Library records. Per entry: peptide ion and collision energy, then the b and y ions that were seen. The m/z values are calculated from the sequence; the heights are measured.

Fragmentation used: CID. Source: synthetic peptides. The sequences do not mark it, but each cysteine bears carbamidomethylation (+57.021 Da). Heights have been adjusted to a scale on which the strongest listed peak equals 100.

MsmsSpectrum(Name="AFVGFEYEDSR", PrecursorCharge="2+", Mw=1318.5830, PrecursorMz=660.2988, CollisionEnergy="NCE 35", peak_list=[(219.113,14,"b2"),(262.151,13,"y2"),(318.181,11,"b3"),(375.203,8,"b4"),(377.178,9,"y3"),(399.667,1,"y6++"),(473.201,3,"y7++"),(506.221,15,"y4"),(522.271,19,"b5"),(551.246,100,"y9++"),(624.780,10,"y10++"),(651.314,73,"b6"),(669.284,35,"y5"),(798.326,50,"y6"),(814.377,9,"b7"),(943.420,9,"b8"),(945.395,27,"y7"),(1002.416,93,"y8"),(1058.447,13,"b9"),(1101.485,29,"y9"),(1145.479,12,"b10"),(1248.553,1,"y10")])

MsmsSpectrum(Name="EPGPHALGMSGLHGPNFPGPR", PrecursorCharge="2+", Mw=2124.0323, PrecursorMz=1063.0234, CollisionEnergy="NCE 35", peak_list=[(329.193,1,"y3"),(381.177,1,"b4"),(426.246,10,"y4"),(489.229,1,"b10++"),(518.236,1,"b5"),(546.291,1,"y10++"),(573.314,7,"y5"),(574.282,2,"b12++"),(589.273,3,"b6"),(618.318,1,"y12++"),(671.322,1,"b14++"),(687.357,2,"y6"),(702.357,2,"b7"),(759.378,3,"b8"),(784.410,14,"y7"),(804.409,2,"y16++"),(841.432,39,"y8"),(850.404,1,"b17++"),(872.939,8,"y17++"),(890.419,4,"b9"),(898.930,2,"b18++"),(921.465,15,"y18++"),(927.441,3,"b19++"),(949.976,78,"y19++"),(975.968,2,"b20++"),(977.451,3,"b10"),(978.490,22,"y9"),(998.502,100,"y20++"),(1091.574,3,"y10"),(1147.556,5,"b12"),(1148.596,6,"y11"),(1235.628,12,"y12"),(1284.615,7,"b13"),(1341.637,5,"b14"),(1366.668,6,"y13"),(1423.690,19,"y14"),(1438.690,2,"b15"),(1536.774,11,"y15"),(1552.733,2,"b16"),(1607.811,5,"y16"),(1699.801,4,"b17"),(1853.875,1,"b19"),(1898.944,1,"y19")])

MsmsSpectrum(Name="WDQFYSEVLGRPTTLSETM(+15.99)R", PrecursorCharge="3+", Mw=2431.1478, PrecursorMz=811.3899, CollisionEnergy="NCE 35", peak_list=[(302.114,3,"b2"),(320.142,1,"y5++"),(322.154,1,"y2"),(423.202,3,"y3"),(427.208,1,"y7++"),(430.172,6,"b3"),(526.258,13,"y9++"),(552.245,3,"y4"),(577.241,10,"b4"),(604.309,21,"y10++"),(632.819,100,"y11++"),(639.277,13,"y5"),(689.361,45,"y12++"),(691.330,41,"b11++"),(738.896,15,"y13++"),(739.857,16,"b12++"),(740.304,13,"b5"),(752.361,8,"y6"),(790.381,31,"b13++"),(803.417,16,"y14++"),(840.904,4,"b14++"),(846.933,63,"y15++"),(853.408,2,"y7"),(897.446,6,"b15++"),(928.465,94,"y16++"),(954.456,2,"y8"),(1001.999,85,"y17++"),(1051.509,49,"y9"),(1055.447,6,"b8"),(1129.525,4,"b19++"),(1168.531,11,"b9"),(1207.610,1,"y10"),(1225.552,4,"b10"),(1264.631,1,"y11"),(1381.654,4,"b11")])

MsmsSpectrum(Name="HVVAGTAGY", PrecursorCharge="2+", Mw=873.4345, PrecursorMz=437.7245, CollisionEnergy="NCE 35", peak_list=[(182.081,48,"y1"),(204.124,1,"b4++"),(232.634,1,"b5++"),(237.135,1,"b2"),(239.103,67,"y2"),(283.158,1,"b6++"),(310.140,21,"y3"),(318.677,9,"b7++"),(336.203,5,"b3"),(347.188,26,"b8++"),(407.240,19,"b4"),(411.187,7,"y4"),(464.262,4,"b5"),(468.209,4,"y5"),(539.246,6,"y6"),(565.309,21,"b6"),(636.346,90,"b7"),(693.368,100,"b8"),(737.383,1,"y8")])

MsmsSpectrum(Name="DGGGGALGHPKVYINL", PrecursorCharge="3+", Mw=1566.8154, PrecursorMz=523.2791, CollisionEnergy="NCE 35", peak_list=[(173.056,5,"b2"),(230.077,4,"b3"),(246.145,3,"y2"),(287.099,4,"b4"),(344.120,2,"b5"),(359.229,1,"y3"),(361.664,1,"b9++"),(375.231,1,"y6++"),(410.191,1,"b10++"),(415.157,4,"b6"),(474.238,17,"b11++"),(492.287,5,"y8++"),(520.798,1,"y9++"),(522.292,1,"y4"),(528.241,3,"b7"),(577.340,10,"y10++"),(585.263,1,"b8"),(605.304,4,"b13++"),(612.859,8,"y11++"),(621.361,1,"y5"),(661.846,21,"b14++"),(669.880,39,"y13++"),(698.391,36,"y14++"),(718.868,100,"b15++"),(722.322,2,"b9"),(726.902,7,"y15++"),(749.456,1,"y6"),(819.374,1,"b10"),(846.508,6,"y7"),(947.469,1,"b11"),(983.567,1,"y8"),(1040.589,1,"y9"),(1046.538,1,"b12"),(1153.673,1,"y10"),(1209.601,1,"b13"),(1322.685,1,"b14")])

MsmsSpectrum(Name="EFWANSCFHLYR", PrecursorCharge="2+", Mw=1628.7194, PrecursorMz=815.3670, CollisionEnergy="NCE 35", peak_list=[(277.118,4,"b2"),(338.182,36,"y2"),(451.266,34,"y3"),(463.198,12,"b3"),(534.235,13,"b4"),(548.753,15,"y8++"),(584.272,23,"y9++"),(588.325,49,"y4"),(648.278,9,"b5"),(677.311,100,"y10++"),(728.311,5,"b11++"),(735.310,40,"b6"),(735.394,40,"y5"),(750.846,16,"y11++"),(895.340,46,"b7"),(895.424,46,"y6"),(982.456,60,"y7"),(1042.409,11,"b8"),(1096.499,83,"y8"),(1167.536,66,"y9"),(1179.468,28,"b9"),(1292.552,37,"b10"),(1353.616,16,"y10"),(1455.615,17,"b11")])

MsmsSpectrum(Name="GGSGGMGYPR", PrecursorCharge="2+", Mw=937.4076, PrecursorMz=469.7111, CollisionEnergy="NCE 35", peak_list=[(175.119,9,"y1"),(202.082,6,"b3"),(259.104,3,"b4"),(272.172,77,"y2"),(312.152,2,"y5++"),(316.125,7,"b5"),(369.174,2,"y7++"),(412.690,43,"y8++"),(435.235,32,"y3"),(441.200,8,"y9++"),(447.166,27,"b6"),(492.257,100,"y4"),(504.187,60,"b7"),(623.297,26,"y5"),(667.250,22,"b8"),(680.318,25,"y6"),(737.340,19,"y7"),(764.303,6,"b9"),(824.372,2,"y8")])

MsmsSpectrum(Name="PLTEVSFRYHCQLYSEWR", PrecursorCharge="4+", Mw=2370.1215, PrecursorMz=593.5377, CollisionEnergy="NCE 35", peak_list=[(175.119,1,"y1"),(181.103,1,"y2++"),(211.144,6,"b2"),(289.140,2,"y4++"),(312.192,2,"b3"),(361.198,21,"y2"),(370.672,2,"y5++"),(410.880,2,"b10+++"),(426.861,2,"y9+++"),(427.214,2,"y6++"),(441.234,3,"b4"),(464.224,6,"b11+++"),(481.215,4,"y10+++"),(490.241,6,"y3"),(491.243,5,"y7++"),(506.910,38,"b12+++"),(533.249,6,"y11+++"),(540.303,6,"b5"),(544.605,41,"b13+++"),(547.287,5,"b9++"),(571.258,21,"y8++"),(577.273,37,"y4"),(582.272,21,"y12+++"),(598.959,2,"b14+++"),(611.283,3,"y13+++"),(615.817,11,"b10++"),(627.335,5,"b6"),(627.970,5,"b15+++"),(644.305,18,"y14+++"),(687.320,10,"y15+++"),(695.832,8,"b11++"),(721.002,100,"y16+++"),(721.320,100,"y10++"),(740.336,38,"y5"),(758.697,36,"y17+++"),(759.862,28,"b12++"),(774.403,3,"b7"),(799.370,2,"y11++"),(816.404,20,"b13++"),(853.420,13,"y6"),(872.904,1,"y12++"),(897.935,1,"b14++"),(916.420,6,"y13++"),(930.504,2,"b8"),(941.451,2,"b15++"),(965.954,2,"y14++"),(981.479,3,"y7"),(1005.973,1,"b16++"),(1030.476,1,"y15++"),(1093.568,1,"b9"),(1137.542,1,"y17++"),(1141.510,1,"y8"),(1390.657,1,"b11")])

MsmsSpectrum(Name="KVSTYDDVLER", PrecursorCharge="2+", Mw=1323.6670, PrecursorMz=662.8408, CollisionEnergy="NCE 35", peak_list=[(228.171,4,"b2"),(290.160,1,"b5++"),(304.162,3,"y2"),(315.203,2,"b3"),(316.174,1,"y5++"),(405.187,1,"b7++"),(416.250,2,"b4"),(417.246,5,"y3"),(454.722,1,"b8++"),(511.264,1,"b9++"),(516.314,27,"y4"),(549.259,2,"y9++"),(575.785,1,"b10++"),(579.314,5,"b5"),(631.341,38,"y5"),(694.341,15,"b6"),(746.368,21,"y6"),(809.368,18,"b7"),(908.436,3,"b8"),(909.431,24,"y7"),(1010.479,16,"y8"),(1021.520,4,"b9"),(1097.511,100,"y9"),(1150.563,11,"b10"),(1196.579,37,"y10")])

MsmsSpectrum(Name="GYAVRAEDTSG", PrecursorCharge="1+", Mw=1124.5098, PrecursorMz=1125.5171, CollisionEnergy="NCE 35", peak_list=[(379.146,1,"y4"),(391.198,1,"b4"),(547.299,5,"b5"),(579.226,1,"y6"),(618.336,1,"b6"),(735.327,1,"y7"),(747.378,10,"b7"),(834.395,1,"y8"),(862.405,100,"b8"),(905.432,2,"y9"),(963.453,2,"b9"),(1050.485,2,"b10"),(1068.496,1,"y10")])

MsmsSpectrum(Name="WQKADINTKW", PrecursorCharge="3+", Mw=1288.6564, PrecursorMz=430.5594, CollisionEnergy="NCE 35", peak_list=[(167.100,1,"y2++"),(205.097,26,"y1"),(217.624,1,"y3++"),(222.124,1,"b3++"),(257.642,3,"b4++"),(274.645,16,"y4++"),(315.145,30,"b2"),(315.156,30,"b5++"),(331.187,23,"y5++"),(333.192,9,"y2"),(371.698,28,"b6++"),(424.219,3,"y7++"),(428.719,1,"b7++"),(434.240,12,"y3"),(443.240,2,"b3"),(479.243,9,"b8++"),(488.267,94,"y8++"),(514.277,4,"b4"),(548.283,100,"y4"),(552.296,77,"y9++"),(629.304,17,"b5"),(661.367,15,"y5"),(742.388,5,"b6"),(776.394,3,"y6"),(847.431,19,"y7"),(856.431,1,"b7"),(957.479,4,"b8")])

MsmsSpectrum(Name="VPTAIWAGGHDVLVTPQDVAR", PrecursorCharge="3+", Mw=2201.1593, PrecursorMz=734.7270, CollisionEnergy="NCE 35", peak_list=[(246.156,3,"y2"),(298.176,5,"b3"),(343.185,16,"y6++"),(345.224,6,"y3"),(369.213,6,"b4"),(393.709,15,"y7++"),(443.243,11,"y8++"),(460.251,14,"y4"),(482.297,11,"b5"),(499.785,10,"y9++"),(549.319,3,"y10++"),(553.275,26,"b11++"),(588.310,24,"y5"),(602.809,57,"b12++"),(606.833,8,"y11++"),(659.351,97,"b13++"),(668.377,17,"b6"),(675.362,11,"y12++"),(685.363,100,"y6"),(708.885,54,"b14++"),(739.414,3,"b7"),(759.409,40,"b15++"),(767.902,16,"y15++"),(786.410,83,"y7"),(796.435,8,"b8"),(853.457,5,"b9"),(860.942,30,"y16++"),(871.965,2,"b17++"),(885.479,57,"y8"),(917.484,10,"y17++"),(929.478,7,"b18++"),(953.003,11,"y18++"),(979.013,12,"b19++"),(990.516,10,"b10"),(998.563,28,"y9"),(1003.526,32,"y19++"),(1014.531,6,"b20++"),(1097.631,14,"y10"),(1105.542,8,"b11"),(1204.611,15,"b12"),(1212.658,2,"y11"),(1317.695,8,"b13"),(1416.763,6,"b14"),(1517.811,6,"b15")])

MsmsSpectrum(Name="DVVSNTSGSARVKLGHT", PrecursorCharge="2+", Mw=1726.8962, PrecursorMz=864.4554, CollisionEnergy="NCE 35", peak_list=[(257.124,1,"y2"),(314.146,5,"y3"),(314.171,5,"b3"),(401.203,2,"b4"),(427.230,6,"y4"),(441.269,1,"y8++"),(513.296,1,"y10++"),(515.246,1,"b5"),(555.325,5,"y5"),(556.812,1,"y11++"),(587.297,1,"b12++"),(607.336,2,"y12++"),(616.294,3,"b6"),(651.344,1,"b13++"),(654.393,4,"y6"),(664.357,3,"y13++"),(703.326,1,"b7"),(707.873,14,"y14++"),(707.886,14,"b14++"),(736.397,3,"b15++"),(757.408,17,"y15++"),(760.347,1,"b8"),(804.926,100,"b16++"),(806.942,28,"y16++"),(810.494,7,"y7"),(847.379,6,"b9"),(881.532,4,"y8"),(918.416,1,"b10"),(968.564,4,"y9"),(1025.585,10,"y10"),(1074.517,7,"b11"),(1112.617,13,"y11"),(1173.586,9,"b12"),(1213.665,8,"y12"),(1301.681,20,"b13"),(1327.708,5,"y13"),(1414.740,24,"y14"),(1414.765,24,"b14"),(1471.786,10,"b15"),(1513.808,1,"y15"),(1608.845,1,"b16")])